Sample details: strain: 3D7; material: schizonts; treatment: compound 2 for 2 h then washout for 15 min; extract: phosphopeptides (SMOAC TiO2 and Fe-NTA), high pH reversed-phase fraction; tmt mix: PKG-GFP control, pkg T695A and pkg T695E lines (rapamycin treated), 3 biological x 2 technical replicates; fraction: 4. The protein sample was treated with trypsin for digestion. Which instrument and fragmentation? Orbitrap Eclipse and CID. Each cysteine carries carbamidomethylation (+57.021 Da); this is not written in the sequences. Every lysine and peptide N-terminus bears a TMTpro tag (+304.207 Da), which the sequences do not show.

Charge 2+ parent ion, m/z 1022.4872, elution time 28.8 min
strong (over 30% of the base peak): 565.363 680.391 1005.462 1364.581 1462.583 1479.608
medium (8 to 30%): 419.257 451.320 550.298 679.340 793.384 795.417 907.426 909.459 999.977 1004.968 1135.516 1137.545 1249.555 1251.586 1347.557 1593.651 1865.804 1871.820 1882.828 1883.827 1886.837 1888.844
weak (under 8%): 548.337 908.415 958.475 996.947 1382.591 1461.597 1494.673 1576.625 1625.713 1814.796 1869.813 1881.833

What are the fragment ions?
451.320 is y1; 565.363 is y2; 680.391 is y3; 795.417 is y4; 909.459 is y5; 1137.545 is y7; 1251.586 is y8; 1494.673 is y10; 1625.713 is y11; 419.257 is b1; 550.298 is b2; 679.340 is b3; 793.384 is b4; 907.426 is b5; 1135.516 is b7; 1249.555 is b8; 1364.581 is b9; 1479.608 is b10; 1593.651 is b11; 548.337 is y2-NH3; 1347.557 is b9-NH3; 1461.597 is b10-H2O; 1462.583 is b10-NH3; 1576.625 is b11-NH3

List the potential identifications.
{"NMENNNNNDN[+0.9840]NK": "near certain"}

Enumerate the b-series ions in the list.
b1, b2, b3, b4, b5, b7, b8, b9, b10 and b11.